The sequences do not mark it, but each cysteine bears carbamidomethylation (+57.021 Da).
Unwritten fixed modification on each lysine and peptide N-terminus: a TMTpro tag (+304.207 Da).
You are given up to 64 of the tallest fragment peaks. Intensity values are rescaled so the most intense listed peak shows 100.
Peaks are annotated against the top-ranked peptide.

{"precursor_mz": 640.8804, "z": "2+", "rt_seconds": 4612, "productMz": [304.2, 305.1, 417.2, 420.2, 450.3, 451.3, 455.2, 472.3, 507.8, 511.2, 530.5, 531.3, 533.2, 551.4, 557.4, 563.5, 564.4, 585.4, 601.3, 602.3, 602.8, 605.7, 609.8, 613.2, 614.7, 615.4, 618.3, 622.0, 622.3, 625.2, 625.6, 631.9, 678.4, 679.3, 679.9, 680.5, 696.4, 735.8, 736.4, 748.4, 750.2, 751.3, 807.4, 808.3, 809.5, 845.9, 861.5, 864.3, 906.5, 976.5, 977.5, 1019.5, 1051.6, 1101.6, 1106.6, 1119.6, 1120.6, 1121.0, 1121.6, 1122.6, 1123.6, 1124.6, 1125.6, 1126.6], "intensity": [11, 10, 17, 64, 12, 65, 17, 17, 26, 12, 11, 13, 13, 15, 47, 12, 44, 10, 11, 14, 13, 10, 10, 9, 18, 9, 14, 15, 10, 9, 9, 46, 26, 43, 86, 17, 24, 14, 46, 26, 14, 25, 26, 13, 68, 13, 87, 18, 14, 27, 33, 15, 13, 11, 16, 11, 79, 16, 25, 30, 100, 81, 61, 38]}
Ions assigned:
472.3: y(4)
585.4: y(5)
748.4: y(6)
861.5: y(7)
420.2: b(1)
533.2: b(2)
696.4: b(3)
809.5: b(4)
906.5: b(5)
1106.6: b(7)
455.2: y(4)-17
678.4: b(3)-18
631.9: prec-18^2
Peptide call: DIYLPLSR
Confidence: near certain
Runners-up: n/a
Formula: C53[13C]7H98N12[15N]2O16 | Monoisotopic mass: 1279.7461 Da | Share of listed intensity explained: 25% | Backbone bonds with an ion: 6 of 7 | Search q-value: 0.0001 | Protein: Pantothenate kinase (coaA, A0A291QDS0) | Residues: 66-73 | Stretches of unproven order: L6-S7

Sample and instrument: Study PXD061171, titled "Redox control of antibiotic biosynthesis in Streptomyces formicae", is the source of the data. The analysed material came from Streptomyces formicae. Recorded for this sample: material: whole-cell biomass; medium: SFM agar; time: 5 days growth. The protein sample was treated with trypsin for digestion. MS2 spectra: CID, acquired on Orbitrap Eclipse. The fragment scans are low resolution (about ±0.5 m/z).